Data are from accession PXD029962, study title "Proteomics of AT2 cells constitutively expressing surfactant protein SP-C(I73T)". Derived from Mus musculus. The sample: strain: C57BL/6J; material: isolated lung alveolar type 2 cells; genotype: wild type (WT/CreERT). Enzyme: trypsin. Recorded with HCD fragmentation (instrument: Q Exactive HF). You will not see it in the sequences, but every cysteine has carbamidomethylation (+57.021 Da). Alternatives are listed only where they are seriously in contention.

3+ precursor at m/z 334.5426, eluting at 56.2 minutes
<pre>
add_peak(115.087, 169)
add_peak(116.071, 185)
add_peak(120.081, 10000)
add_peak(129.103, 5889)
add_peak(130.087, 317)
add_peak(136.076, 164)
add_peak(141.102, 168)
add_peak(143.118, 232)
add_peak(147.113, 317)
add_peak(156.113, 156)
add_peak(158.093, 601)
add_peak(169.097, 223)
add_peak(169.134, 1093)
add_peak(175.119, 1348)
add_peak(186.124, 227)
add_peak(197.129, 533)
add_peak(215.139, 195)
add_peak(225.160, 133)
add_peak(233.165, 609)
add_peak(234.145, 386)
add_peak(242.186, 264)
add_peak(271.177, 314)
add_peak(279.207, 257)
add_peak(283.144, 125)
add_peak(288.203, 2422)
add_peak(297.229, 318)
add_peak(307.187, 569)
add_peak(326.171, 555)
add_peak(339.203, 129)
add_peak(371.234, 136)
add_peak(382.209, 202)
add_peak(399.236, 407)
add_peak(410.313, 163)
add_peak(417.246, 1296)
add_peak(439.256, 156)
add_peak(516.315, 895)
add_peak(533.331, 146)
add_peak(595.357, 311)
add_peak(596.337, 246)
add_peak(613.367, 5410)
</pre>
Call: FLKPVELR, 99%
PTMs: none
Explained intensity: 74%
Bonds covered: 6 of 7
Protein: Tight junction protein 1 (Tjp1, P39447)
Protein positions: 1704-1711
Precursor neutral mass: 1000.606 Da
Order not fixed by the main ion series: F1-L2
Identified fragments:
ion	m/z
Imm-F	120.081
y1-NH3	158.093
int. PV-CO	169.134
y1	175.119
b3-H2O^2	186.124
int. PV	197.129
a2	233.165
int. LK	242.186
y2-NH3	271.177
y2	288.203
y5^2	307.187
int. PVE	326.171
y6^2	371.234
y3-H2O	399.236
y3	417.246
int. PVEL	439.256
y4	516.315
y5-H2O	595.357
y5-NH3	596.337
y5	613.367